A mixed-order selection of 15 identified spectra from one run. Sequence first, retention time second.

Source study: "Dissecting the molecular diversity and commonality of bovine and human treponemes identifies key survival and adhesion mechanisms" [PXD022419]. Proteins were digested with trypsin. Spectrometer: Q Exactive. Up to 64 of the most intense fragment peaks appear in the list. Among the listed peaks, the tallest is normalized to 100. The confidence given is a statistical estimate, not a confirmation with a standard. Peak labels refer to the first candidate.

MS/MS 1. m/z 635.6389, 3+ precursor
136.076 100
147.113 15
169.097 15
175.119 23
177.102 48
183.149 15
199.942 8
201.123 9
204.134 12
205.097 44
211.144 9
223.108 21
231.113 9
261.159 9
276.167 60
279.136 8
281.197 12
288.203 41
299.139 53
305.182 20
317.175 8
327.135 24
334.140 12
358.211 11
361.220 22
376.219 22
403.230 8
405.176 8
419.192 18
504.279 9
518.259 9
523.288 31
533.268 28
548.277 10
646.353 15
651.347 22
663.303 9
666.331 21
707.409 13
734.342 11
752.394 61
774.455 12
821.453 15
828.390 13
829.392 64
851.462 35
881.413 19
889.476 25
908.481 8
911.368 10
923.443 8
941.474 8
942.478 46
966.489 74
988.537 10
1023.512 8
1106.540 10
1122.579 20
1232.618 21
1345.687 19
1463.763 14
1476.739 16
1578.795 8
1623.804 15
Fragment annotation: 147.113 (y1 +K); 204.134 (y2 +G); 305.182 (y3 +T); 376.219 (y4 +A); 523.288 (y5 +F); 707.409 (y7 +AL); 821.453 (y8 +N); 908.481 (y9 +S); 1023.512 (y10 +D); 205.097 (b2 +GF); 334.140 (b3 +E); 405.176 (b4 +A); 518.259 (b5 +L); 358.211 (y4-H2O); 177.102 (a2); 136.076 (imm. Y)
Peptide call: GFEALSYNDSNALFATGK - 99%
Looks chimeric with: APADTPLQEVFADSQASR, charge 3, m/z 634.98; its peaks: 169.097 (b2); 175.119 (y1); 548.277 (y5); 663.303 (y6); 734.342 (y7); 881.413 (y8); 923.443 (b9)
Eluted at 62.0 min

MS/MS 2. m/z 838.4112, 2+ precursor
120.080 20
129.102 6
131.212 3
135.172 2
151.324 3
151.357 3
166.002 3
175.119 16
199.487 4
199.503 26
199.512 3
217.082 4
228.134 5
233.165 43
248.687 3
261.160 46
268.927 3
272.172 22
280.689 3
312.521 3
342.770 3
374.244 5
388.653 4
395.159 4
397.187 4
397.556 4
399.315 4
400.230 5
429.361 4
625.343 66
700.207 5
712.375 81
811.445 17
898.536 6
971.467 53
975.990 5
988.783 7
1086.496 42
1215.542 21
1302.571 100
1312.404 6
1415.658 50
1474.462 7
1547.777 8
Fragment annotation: 175.119 (y1 +R); 272.172 (y2 +P); 400.230 (y3 +Q); 625.343 (y5 +PQ); 712.375 (y6 +S); 811.445 (y7 +V); 971.467 (y8 +C[Carbamidomethyl]); 1086.496 (y9 +D); 1215.542 (y10 +E); 1302.571 (y11 +S); 1415.658 (y12 +L); 261.160 (b2 +IF); 374.244 (b3 +L); 233.165 (a2); 217.082 (int SE); 120.080 (imm. F)
Peptide call: IFLSEDC[Carbamidomethyl]VSPQQPR - 99%
Eluted at 46.3 min

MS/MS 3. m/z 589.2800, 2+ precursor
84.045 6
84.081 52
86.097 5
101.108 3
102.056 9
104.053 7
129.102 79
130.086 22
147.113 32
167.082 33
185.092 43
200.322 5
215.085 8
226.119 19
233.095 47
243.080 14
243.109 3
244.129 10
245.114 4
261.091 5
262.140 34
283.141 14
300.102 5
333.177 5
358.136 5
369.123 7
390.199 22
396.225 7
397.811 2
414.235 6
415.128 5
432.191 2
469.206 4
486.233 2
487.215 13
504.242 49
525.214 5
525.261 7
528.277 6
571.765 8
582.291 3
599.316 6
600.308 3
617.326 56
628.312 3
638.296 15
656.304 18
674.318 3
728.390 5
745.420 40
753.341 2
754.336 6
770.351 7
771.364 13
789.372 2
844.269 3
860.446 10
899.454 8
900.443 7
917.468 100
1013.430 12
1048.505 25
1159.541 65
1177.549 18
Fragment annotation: 147.113 (y1 +K); 262.140 (y2 +D); 333.177 (y3 +A); 390.199 (y4 +G); 504.242 (y5 +N); 617.326 (y6 +I); 745.420 (y7 +K); 860.446 (y8 +D); 917.468 (y9 +G); 1048.505 (y10 +M); 261.091 (b2 +EM); 674.318 (b6); 129.102 (y1-H2O); 130.086 (y1-NH3); 244.129 (y2-H2O); 245.114 (y2-NH3); 486.233 (y5-H2O); 487.215 (y5-NH3); 599.316 (y6-H2O); 728.390 (y7-NH3); 899.454 (y9-H2O); 900.443 (y9-NH3); 243.080 (b2-H2O); 300.102 (b3-H2O); 415.128 (b4-H2O); 656.304 (b6-H2O); 770.351 (b7-H2O); 1013.430 (b10-H2O); 102.056 (a1); 233.095 (a2); 1177.549 (p); 243.109 (int NGA); 358.136 (int NGAD); 414.235 (int GDKI); 432.191 (int MGDK); 84.045 (imm. E-H2O); 84.081 (imm. K-NH3); 86.097 (imm. L/I); 101.108 (imm. K); 104.053 (imm. M)
Peptide call: EMGDKINGADK - 99%
Eluted at 19.1 min

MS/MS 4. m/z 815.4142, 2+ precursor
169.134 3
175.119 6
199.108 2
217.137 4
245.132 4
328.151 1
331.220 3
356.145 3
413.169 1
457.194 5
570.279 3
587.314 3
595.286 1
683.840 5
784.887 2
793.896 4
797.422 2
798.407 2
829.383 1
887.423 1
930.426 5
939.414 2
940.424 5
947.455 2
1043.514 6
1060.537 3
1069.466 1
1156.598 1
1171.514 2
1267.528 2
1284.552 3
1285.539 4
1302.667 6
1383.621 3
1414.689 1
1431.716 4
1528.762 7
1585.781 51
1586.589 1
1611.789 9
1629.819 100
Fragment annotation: 175.119 (y1 +R); 331.220 (y2 +R); 947.455 (y7); 1060.537 (y8 +I); 587.314 (y9++ +I); 1302.667 (y10 +E); 1431.716 (y11 +E); 1528.762 (y12 +P); 199.108 (b2 +TP); 328.151 (b3 +E); 457.194 (b4 +E); 570.279 (b5 +I); 829.383 (y6-NH3); 930.426 (y7-NH3); 1043.514 (y8-NH3); 1156.598 (y9-NH3); 1414.689 (y11-NH3); 1629.819 (p); 356.145 (int PEE)
Peptide call: TPEEIITEEQERR - 90%
Eluted at 35.3 min

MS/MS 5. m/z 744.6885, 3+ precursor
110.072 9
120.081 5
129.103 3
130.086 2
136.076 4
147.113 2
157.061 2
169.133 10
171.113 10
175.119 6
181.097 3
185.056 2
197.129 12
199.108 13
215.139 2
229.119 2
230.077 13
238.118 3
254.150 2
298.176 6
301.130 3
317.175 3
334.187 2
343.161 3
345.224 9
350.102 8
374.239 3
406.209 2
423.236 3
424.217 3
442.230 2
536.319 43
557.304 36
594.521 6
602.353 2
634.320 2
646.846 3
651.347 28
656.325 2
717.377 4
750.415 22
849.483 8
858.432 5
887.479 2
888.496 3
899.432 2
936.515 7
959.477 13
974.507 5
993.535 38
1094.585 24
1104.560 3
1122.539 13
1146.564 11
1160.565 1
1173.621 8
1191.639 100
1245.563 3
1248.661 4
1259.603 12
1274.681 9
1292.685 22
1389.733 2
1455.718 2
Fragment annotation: 175.119 (y1 +R); 345.224 (y3 +AV); 557.304 (y5 +PD); 858.432 (y8 +SVD); 959.477 (y9 +T); 1122.539 (y10 +Y); 1259.603 (y11 +H); 1455.718 (y13 +PV); 350.102 (b3 +SDM[Oxidation]); 185.056 (b2-H2O); 334.187 (int PVH); 110.072 (imm. H); 136.076 (imm. Y)
Peptide call: SDM[Oxidation]IQWPVHYTSVDPDAVR - 99%
Looks chimeric with: VPTPTGSVVDLTFR, charge 2, m/z 744.91; its peaks: 197.129 (b2); 298.176 (b3); 423.236 (y3); 536.319 (y4); 651.347 (y5); 750.415 (y6); 849.483 (y7); 936.515 (y8); 993.535 (y9); 1094.585 (y10); 1191.639 (y11); 1292.685 (y12); 1389.733 (y13)
Eluted at 55.6 min

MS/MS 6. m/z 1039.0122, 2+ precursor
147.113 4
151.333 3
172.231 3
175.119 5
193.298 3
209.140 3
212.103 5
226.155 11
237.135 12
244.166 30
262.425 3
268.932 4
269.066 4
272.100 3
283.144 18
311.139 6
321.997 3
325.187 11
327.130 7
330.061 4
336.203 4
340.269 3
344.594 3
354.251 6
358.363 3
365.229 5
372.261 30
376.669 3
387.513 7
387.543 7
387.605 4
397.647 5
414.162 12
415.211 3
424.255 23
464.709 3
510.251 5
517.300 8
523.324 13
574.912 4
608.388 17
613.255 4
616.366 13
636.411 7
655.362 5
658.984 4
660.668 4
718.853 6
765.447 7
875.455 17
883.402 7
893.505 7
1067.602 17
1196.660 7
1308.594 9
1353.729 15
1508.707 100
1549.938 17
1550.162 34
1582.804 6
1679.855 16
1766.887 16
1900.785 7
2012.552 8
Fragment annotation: 147.113 (y1 +K); 244.166 (y2 +P); 372.261 (y3 +K); 608.388 (y5 +HV); 1067.602 (y9); 1353.729 (y12 +SAQ); 1582.804 (y14 +ND); 1679.855 (y15 +P); 1766.887 (y16 +S); 311.139 (b2 +FY); 226.155 (y2-H2O); 354.251 (y3-H2O); 283.144 (a2); 327.130 (int PND); 336.203 (int VHV); 365.229 (int HVK); 414.162 (int SPND); 510.251 (int C[Carbamidomethyl]IVH); 613.255 (int PNDSAQ)
Peptide call: FYSPNDSAQSC[Carbamidomethyl]IVHVKPK - 99%
Eluted at 35.1 min

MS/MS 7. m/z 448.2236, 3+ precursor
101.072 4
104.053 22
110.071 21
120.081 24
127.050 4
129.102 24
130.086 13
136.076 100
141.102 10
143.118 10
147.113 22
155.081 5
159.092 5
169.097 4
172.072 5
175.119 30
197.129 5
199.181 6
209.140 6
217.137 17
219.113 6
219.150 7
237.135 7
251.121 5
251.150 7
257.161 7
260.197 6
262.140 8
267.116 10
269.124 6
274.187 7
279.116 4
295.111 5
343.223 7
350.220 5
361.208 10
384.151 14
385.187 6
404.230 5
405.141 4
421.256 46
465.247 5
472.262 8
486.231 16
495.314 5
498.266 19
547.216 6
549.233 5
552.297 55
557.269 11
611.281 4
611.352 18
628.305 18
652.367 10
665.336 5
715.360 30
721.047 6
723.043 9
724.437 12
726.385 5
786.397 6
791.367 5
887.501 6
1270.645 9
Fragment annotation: 175.119 (y1 +R); 274.187 (y2 +V); 421.256 (y3 +F); 552.297 (y4 +M); 715.360 (y5 +Y); 786.397 (y6 +A); 486.231 (b4); 557.269 (b5 +A); 628.305 (b6 +A); 791.367 (b7 +Y); 257.161 (y2-NH3); 404.230 (y3-NH3); 385.187 (y6-NH3++); 611.281 (b6-NH3); 251.121 (int MF-CO); 267.116 (int YM-CO); 279.116 (int MF); 295.111 (int YM); 101.072 (imm. Q); 104.053 (imm. M); 120.081 (imm. F); 136.076 (imm. Y)
Peptide call: KNQDAAYMFVR - 99%
Looks chimeric with: APGNDYLLHVDK, charge 3, m/z 447.90; its peaks: 147.113 (y1); 169.097 (b2); 262.140 (y2); 361.208 (y3); 498.266 (y4); 611.352 (y5); 724.437 (y6); 887.501 (y7); 1270.645 (y11)
Eluted at 38.0 min

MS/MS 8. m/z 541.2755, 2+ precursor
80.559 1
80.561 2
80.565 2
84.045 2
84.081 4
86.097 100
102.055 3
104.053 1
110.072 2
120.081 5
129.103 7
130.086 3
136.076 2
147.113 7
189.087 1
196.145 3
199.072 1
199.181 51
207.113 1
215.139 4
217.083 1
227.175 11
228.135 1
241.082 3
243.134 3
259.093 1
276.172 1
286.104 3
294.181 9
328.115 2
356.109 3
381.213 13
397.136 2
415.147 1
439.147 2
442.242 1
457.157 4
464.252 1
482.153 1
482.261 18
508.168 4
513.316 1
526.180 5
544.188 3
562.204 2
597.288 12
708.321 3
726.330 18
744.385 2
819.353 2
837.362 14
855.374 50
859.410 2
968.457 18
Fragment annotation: 147.113 (y1 +K); 294.181 (y2 +F); 381.213 (y3 +S); 482.261 (y4 +T); 597.288 (y5 +D); 726.330 (y6 +E); 855.374 (y7 +E); 968.457 (y8 +L); 227.175 (b2 +LL); 129.103 (y1-H2O); 130.086 (y1-NH3); 276.172 (y2-H2O); 464.252 (y4-H2O); 708.321 (y6-H2O); 837.362 (y7-H2O); 199.181 (a2); 189.087 (int TS); 199.072 (int DT-H2O); 215.139 (int LE-CO); 217.083 (int DT); 241.082 (int EE-H2O); 243.134 (int LE); 259.093 (int EE); 84.045 (imm. E-H2O); 84.081 (imm. K-NH3); 86.097 (imm. L/I); 102.055 (imm. E); 120.081 (imm. F)
Peptide call: LLEEDTSFK - 99%
Eluted at 39.1 min

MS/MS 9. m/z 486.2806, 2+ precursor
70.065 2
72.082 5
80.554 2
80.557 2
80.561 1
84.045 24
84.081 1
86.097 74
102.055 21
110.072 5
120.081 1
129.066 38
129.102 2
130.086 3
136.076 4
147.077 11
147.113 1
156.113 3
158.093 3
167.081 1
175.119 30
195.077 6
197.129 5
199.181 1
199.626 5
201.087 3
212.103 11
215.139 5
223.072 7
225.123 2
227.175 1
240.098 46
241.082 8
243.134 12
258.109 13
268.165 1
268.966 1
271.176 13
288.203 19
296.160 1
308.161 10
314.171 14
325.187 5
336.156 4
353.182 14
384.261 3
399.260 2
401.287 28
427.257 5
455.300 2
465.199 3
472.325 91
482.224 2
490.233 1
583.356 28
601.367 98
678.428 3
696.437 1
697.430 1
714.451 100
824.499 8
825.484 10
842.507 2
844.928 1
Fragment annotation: 175.119 (y1 +R); 288.203 (y2 +I); 401.287 (y3 +I); 472.325 (y4 +A); 601.367 (y5 +E); 714.451 (y6 +L); 842.507 (y7 +Q); 258.109 (b2 +EQ); 158.093 (y1-NH3); 271.176 (y2-NH3); 384.261 (y3-NH3); 455.300 (y4-NH3); 583.356 (y5-H2O); 696.437 (y6-H2O); 697.430 (y6-NH3); 824.499 (y7-H2O); 825.484 (y7-NH3); 240.098 (b2-H2O); 241.082 (b2-NH3); 353.182 (b3-H2O); 482.224 (b4-H2O); 102.055 (a1); 199.181 (int II-CO); 201.087 (int EA); 215.139 (int LE-CO); 225.123 (int LE-H2O); 227.175 (int II); 243.134 (int LE); 296.160 (int LEA-H2O); 314.171 (int LEA); 427.257 (int LEAI); 84.045 (imm. E-H2O); 86.097 (imm. L/I)
Peptide call: EQLEAIIR - 99%
Eluted at 42.8 min

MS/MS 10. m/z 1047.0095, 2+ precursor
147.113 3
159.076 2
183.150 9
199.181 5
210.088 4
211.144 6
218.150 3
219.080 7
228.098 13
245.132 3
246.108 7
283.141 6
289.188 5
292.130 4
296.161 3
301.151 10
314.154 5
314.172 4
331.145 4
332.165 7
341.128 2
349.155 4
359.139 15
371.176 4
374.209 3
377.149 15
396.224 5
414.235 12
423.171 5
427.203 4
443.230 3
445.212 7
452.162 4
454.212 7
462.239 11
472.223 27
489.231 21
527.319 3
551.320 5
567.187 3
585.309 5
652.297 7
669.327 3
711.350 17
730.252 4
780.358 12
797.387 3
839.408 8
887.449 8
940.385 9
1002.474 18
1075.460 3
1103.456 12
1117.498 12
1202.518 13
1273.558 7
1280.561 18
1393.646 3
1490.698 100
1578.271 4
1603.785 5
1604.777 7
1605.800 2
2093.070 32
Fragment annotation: 147.113 (y1 +K); 218.150 (y2 +A); 289.188 (y3 +A); 551.320 (y5 +YV); 711.350 (y6 +C[Carbamidomethyl]); 839.408 (y7 +Q); 1002.474 (y8 +Y); 1117.498 (y9 +D); 1280.561 (y10 +Y); 1393.646 (y11 +L); 1490.698 (y12 +P); 1603.785 (y13 +I); 159.076 (b2 +GT); 246.108 (b3 +S); 377.149 (b4 +M); 228.098 (b3-H2O); 359.139 (b4-H2O); 472.223 (b5-H2O); 585.309 (b6-H2O); 349.155 (a4); 183.150 (int IP-CO); 211.144 (int IP); 219.080 (int SM); 245.132 (int MI); 292.130 (int YQ); 314.154 (int SMI-H2O); 332.165 (int SMI); 374.209 (int PLY); 423.171 (int C[Carbamidomethyl]YV); 452.162 (int YQC[Carbamidomethyl]); 489.231 (int PLYD); 567.187 (int DYQC[Carbamidomethyl]); 652.297 (int PLYDY); 780.358 (int PLYDYQ); 1604.777 (y13 iso1)
Peptide call: GTSMIIPLYDYQC[Carbamidomethyl]YVAAK - 99%
Eluted at 69.5 min

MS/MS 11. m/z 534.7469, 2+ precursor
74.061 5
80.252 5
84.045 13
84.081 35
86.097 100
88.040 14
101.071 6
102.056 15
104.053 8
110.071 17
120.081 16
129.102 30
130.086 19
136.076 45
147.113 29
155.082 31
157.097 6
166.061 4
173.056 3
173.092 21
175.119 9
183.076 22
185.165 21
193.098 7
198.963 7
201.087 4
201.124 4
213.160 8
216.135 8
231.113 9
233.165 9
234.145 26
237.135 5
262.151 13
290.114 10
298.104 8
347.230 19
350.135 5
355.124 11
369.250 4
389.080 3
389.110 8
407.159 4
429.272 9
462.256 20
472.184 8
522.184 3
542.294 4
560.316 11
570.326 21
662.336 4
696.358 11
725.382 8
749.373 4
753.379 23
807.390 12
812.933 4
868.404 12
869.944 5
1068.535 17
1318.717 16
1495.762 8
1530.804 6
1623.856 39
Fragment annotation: 147.113 (y1 +K); 234.145 (y2 +S); 347.230 (y3 +L); 462.256 (y4 +D); 696.358 (y6 +YA); 753.379 (y7 +G); 868.404 (y8 +D); 201.087 (b2 +EA); 129.102 (y1-H2O); 130.086 (y1-NH3); 216.135 (y2-H2O); 183.076 (b2-H2O); 298.104 (b3-H2O); 355.124 (b4-H2O); 102.056 (a1); 173.092 (a2); 173.056 (int DG); 201.124 (int LS); 350.135 (int YAD); 407.159 (int ADGY); 84.045 (imm. E-H2O); 84.081 (imm. K-NH3); 86.097 (imm. L/I); 88.040 (imm. D); 136.076 (imm. Y)
Peptide call: EADGYADLSK - 99%
Eluted at 30.9 min

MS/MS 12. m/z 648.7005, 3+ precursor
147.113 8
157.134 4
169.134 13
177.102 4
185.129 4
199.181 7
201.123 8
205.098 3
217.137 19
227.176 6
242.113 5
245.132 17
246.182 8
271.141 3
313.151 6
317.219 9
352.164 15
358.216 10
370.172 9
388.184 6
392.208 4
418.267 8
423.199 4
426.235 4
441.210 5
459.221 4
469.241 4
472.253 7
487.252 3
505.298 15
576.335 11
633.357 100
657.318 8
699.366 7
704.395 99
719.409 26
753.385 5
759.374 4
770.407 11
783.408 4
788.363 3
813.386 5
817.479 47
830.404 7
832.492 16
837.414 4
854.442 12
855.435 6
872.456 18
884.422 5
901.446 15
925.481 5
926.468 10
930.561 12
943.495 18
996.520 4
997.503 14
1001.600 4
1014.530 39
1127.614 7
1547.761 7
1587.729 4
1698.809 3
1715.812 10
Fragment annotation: 147.113 (y1 +K); 246.182 (y2 +V); 317.219 (y3 +A); 418.267 (y4 +T); 505.298 (y5 +S); 576.335 (y6 +A); 633.357 (y7 +G); 704.395 (y8 +A); 817.479 (y9 +L); 930.561 (y10 +L); 1001.600 (y11 +A); 245.132 (b2 +IM); 358.216 (b3 +L); 872.456 (b8); 943.495 (b9 +A); 1014.530 (b10 +A); 1127.614 (b11 +L); 201.123 (y4-NH3++); 783.408 (b7-H2O); 854.442 (b8-H2O); 855.435 (b8-NH3); 925.481 (b9-H2O); 926.468 (b9-NH3); 996.520 (b10-H2O); 997.503 (b10-NH3); 217.137 (a2); 157.134 (int AL-CO); 185.129 (int AL); 199.181 (int LL-CO); 227.176 (int LL)
Peptide call: IMLLNDTAAALLAGASTAVK - 99%
Eluted at 78.1 min

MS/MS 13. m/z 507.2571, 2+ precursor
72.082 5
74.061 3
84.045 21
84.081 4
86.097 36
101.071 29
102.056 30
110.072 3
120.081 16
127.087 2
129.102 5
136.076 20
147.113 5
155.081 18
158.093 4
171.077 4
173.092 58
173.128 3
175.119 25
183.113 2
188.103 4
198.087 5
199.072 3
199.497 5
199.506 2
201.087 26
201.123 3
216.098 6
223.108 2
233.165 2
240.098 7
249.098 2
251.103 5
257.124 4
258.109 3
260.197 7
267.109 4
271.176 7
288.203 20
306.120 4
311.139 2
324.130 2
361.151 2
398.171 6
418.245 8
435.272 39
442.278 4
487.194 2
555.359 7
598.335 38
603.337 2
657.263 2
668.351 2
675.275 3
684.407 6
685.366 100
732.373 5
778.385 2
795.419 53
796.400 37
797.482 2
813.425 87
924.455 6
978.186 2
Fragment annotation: 175.119 (y1 +R); 288.203 (y2 +L); 435.272 (y3 +F); 598.335 (y4 +Y); 685.366 (y5 +S); 813.425 (y6 +Q); 201.087 (b2 +AE); 158.093 (y1-NH3); 271.176 (y2-NH3); 418.245 (y3-NH3); 795.419 (y6-H2O); 796.400 (y6-NH3); 924.455 (y7-H2O); 311.139 (b3-H2O); 398.171 (b4-H2O); 173.092 (a2); 188.103 (int QS-CO); 198.087 (int QS-H2O); 216.098 (int QS); 223.108 (int SY-CO); 240.098 (int EQ-H2O); 251.103 (int SY); 258.109 (int EQ); 84.045 (imm. E-H2O); 86.097 (imm. L/I); 101.071 (imm. Q); 102.056 (imm. E); 120.081 (imm. F); 136.076 (imm. Y)
Peptide call: AEQSYFLR - 99%
Looks chimeric with: EHGYSTIEVEDLK, charge 3, m/z 507.25; its peaks: 147.113 (y1); 260.197 (y2); 267.109 (b2); 324.130 (b3); 487.194 (b4); 603.337 (y5); 675.275 (b6); 732.373 (y6)
Eluted at 40.2 min

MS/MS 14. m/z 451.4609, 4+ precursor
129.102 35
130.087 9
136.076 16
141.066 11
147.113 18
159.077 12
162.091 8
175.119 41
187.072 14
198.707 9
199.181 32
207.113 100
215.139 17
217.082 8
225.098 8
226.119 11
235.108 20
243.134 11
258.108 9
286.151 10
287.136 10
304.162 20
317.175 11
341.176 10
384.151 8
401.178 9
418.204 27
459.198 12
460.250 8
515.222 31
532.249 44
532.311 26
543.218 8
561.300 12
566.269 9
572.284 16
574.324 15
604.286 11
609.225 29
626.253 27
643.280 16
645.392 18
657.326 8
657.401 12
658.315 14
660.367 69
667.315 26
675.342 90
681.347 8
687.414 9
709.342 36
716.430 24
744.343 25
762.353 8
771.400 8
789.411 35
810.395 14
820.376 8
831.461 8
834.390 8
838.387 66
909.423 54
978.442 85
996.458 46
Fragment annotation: 175.119 (y1 +R); 304.162 (y2 +E); 418.204 (y3 +N); 532.249 (y4 +N); 235.108 (b2 +SF); 459.198 (b4 +SH); 572.284 (b5 +I); 709.342 (b6 +H); 838.387 (b7 +E); 909.423 (b8 +A); 996.458 (b9 +S); 286.151 (y2-H2O); 287.136 (y2-NH3); 401.178 (y3-NH3); 515.222 (y4-NH3); 643.280 (y5-NH3); 820.376 (b7-H2O); 978.442 (b9-H2O); 207.113 (a2); 681.347 (a6); 810.395 (a7); 141.066 (int AS-H2O); 159.077 (int AS); 225.098 (int SH)
Peptide call: SFSHIHEASFQNNER - 99%
Eluted at 27.3 min

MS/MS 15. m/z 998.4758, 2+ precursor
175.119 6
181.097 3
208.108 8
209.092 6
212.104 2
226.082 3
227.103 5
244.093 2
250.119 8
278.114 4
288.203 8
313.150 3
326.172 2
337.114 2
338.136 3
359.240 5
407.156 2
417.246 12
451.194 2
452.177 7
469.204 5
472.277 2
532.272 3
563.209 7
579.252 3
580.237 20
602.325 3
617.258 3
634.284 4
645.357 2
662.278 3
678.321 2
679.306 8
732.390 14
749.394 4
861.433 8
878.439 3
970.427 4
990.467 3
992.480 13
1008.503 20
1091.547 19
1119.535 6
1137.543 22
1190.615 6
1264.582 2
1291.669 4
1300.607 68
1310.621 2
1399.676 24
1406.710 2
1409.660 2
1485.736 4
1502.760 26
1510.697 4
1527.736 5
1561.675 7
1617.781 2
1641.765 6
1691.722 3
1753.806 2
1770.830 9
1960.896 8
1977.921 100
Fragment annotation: 175.119 (y1 +R); 288.203 (y2 +L); 417.246 (y3 +E); 532.272 (y4 +D); 645.357 (y5 +L); 732.390 (y6 +S); 861.433 (y7 +E); 1008.503 (y8 +F); 1137.543 (y9 +E); 1300.607 (y10 +Y); 1399.676 (y11 +V); 1527.736 (y12 +Q); 1641.765 (y13 +N); 1770.830 (y14 +E); 469.204 (b4); 1119.535 (y9-H2O); 1510.697 (y12-NH3); 1753.806 (y14-NH3); 208.108 (b2-H2O); 209.092 (b2-NH3); 338.136 (b3-NH3); 451.194 (b4-H2O); 452.177 (b4-NH3); 579.252 (b5-H2O); 580.237 (b5-NH3); 678.321 (b6-H2O); 679.306 (b6-NH3); 970.427 (b8-H2O); 1561.675 (b13-H2O); 1691.722 (b14-NH3); 226.082 (int EN-H2O); 227.103 (int PE); 244.093 (int EN)
Peptide call: QPENQVYEFESLDELR - 90%
Looks chimeric with: NYTDPNTVVNEFGADALR, charge 2, m/z 998.48; its peaks: 278.114 (b2); 359.240 (y3); 602.325 (y6); 749.394 (y7); 878.439 (y8); 992.480 (y9); 1091.547 (y10); 1190.615 (y11); 1291.669 (y12); 1502.760 (y14); 1617.781 (y15)
Eluted at 62.1 min